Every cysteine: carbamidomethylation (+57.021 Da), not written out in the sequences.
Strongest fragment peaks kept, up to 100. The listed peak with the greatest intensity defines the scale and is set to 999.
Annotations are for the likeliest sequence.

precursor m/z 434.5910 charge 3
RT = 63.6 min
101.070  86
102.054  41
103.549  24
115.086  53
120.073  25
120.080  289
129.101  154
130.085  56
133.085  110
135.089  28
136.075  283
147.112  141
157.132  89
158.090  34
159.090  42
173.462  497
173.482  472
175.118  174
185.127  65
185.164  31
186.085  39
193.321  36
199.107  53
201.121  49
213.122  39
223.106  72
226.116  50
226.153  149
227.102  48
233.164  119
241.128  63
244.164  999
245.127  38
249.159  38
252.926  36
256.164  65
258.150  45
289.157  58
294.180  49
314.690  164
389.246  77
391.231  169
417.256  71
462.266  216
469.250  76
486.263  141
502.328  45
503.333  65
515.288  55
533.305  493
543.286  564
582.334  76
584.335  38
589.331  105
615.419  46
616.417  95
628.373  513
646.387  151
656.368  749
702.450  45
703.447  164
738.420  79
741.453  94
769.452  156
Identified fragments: 244.16 -> y(2); 656.37 -> b(6); 543.29 -> b(5); 628.37 -> a(6); 533.31 -> y(5); 120.08 -> F immonium; 462.27 -> y(4); 391.23 -> y(3); 769.45 -> b(7); 129.10 -> y(1)-H2O; 646.39 -> y(6); 226.15 -> y(2)-H2O; 147.11 -> y(1); 486.26 -> b(4); 741.45 -> a(7); 157.13 -> internal-LA-CO; 185.13 -> internal-LA; 256.16 -> internal-LAA; 241.13 -> b(2)-NH3; 130.09 -> y(1)-NH3; 515.29 -> a(5); 102.05 -> E immonium; 245.13 -> internal-FP
Interpretation: TRVEGLLAAFPK (confidence 99%)
Modifications: none; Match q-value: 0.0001; Residues whose order the peaks leave open: T1-E4

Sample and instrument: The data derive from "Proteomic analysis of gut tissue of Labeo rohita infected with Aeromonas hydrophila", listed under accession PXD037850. The sample comes from Labeo rohita. SDS lysis, FASP trypsin digestion, C18 tip cleanup; 1 ug peptides on Easy-nLC 1200 with Orbitrap Fusion, 120 min gradient, DDA, label-free quantification. The proteins had been digested by trypsin. Peptides were fragmented with HCD and the spectra were recorded on Orbitrap Fusion.